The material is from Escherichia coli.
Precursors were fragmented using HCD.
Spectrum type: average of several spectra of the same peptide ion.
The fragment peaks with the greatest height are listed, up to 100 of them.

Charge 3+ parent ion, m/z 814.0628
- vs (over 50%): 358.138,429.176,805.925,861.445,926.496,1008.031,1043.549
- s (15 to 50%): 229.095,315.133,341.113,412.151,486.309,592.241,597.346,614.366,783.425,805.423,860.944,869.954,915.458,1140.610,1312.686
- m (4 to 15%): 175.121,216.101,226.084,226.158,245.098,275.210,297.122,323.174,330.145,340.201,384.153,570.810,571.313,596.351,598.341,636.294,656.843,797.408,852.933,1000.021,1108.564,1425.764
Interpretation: E(-18.01)NEAYLQGQLGN(+0.98)PKGEDQPNKK
P(correct): 99%
Modified residues: cyclisation to pyroglutamate on E1 and deamidation on N12; Calculated monoisotopic mass: 2439.1666 Da; Intensity explained: 61%; Cleavages seen: 13 of 21; Residues whose order the peaks leave open: E1-N2, E3-A4, G8-Q9, G11-N12, G15-D17, P19-N20
Fragment ions:
226.08  b2
226.16  internal PK
275.21  y2
297.12  internal NEA-H2O
315.13  internal NEA
340.20  internal PNK
486.31  y4
570.81  y10(2+)
571.31  y10(2+) 13C
597.35  y5-NH3
598.34  y5-NH3 13C
614.37  y5
656.84  y12(2+)
797.41  y15-NH3(2+)
805.93  y15(2+)
860.94  y16-H2O(2+)
861.45  y16-NH3(2+)
869.95  y16(2+)
915.46  y8
926.50  y17(2+)
1008.03  y18(2+)
1043.55  y9
1140.61  y10
1312.69  y12
1425.76  y13